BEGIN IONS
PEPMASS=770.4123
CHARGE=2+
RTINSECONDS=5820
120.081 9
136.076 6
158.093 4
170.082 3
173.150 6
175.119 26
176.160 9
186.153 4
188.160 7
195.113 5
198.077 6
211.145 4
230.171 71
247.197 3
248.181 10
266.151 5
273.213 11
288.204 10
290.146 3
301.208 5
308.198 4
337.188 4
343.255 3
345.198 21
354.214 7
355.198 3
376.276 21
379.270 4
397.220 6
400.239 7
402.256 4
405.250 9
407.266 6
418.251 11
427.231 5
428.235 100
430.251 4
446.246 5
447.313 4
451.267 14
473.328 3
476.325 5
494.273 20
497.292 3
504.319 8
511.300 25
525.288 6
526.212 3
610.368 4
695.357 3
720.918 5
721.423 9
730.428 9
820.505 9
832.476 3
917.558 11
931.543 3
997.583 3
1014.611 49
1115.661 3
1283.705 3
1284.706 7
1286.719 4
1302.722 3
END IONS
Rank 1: [TMT6plex]-DT[Phospho]PPPLVPPAAR
Confidence in the match: firm
Close rivals: none found
Modified residues: a TMT 6/10/11-plex tag on the N-terminus and phosphorylation on T2
Matched intensity: 64%
Backbone bonds with an ion: 7 of 11
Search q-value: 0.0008
Protein: Methylosome protein WDR77 (Wdr77, Q99J09)
Precursor neutral mass: 1538.810 Da
Fragment ions: y1-NH3 at 158.093, y1 at 175.119, int(PP) at 195.113, int(PL) at 211.145, whole tag at 230.171, int(PPA) at 266.151, int(PPL) at 308.198, int(PPAA) at 337.188, b1 at 345.198, y4-NH3 at 397.220, int(PPPL) at 405.250, int(PPLV) at 407.266, b2-H3PO4 at 428.235, y5-NH3 at 494.273, int(PPPLV) at 504.319, y5 at 511.300, b3-H3PO4 at 525.288, b2 at 526.212, y6 at 610.368, p-H3PO4^2+ at 721.423, y8 at 820.505, b6-H3PO4 at 832.476, y9 at 917.558, b7-H3PO4 at 931.543, y10-NH3 at 997.583, y10 at 1014.611

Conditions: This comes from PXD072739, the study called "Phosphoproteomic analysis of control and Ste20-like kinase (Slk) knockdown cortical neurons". The origin of the sample is Mus musculus. Sample conditions: material: cultured cortical neurons; time: 14-15 days in vitro; medium: Basal Medium Eagle with B-27, FBS, glucose, L-glutamine; extract: phosphopeptide enrichment; mixed conditions: control vector (channels 126-128C) and Slk knockdown shRNA (channels 129N-131). Proteolysis: trypsin. Setup: Q Exactive, HCD.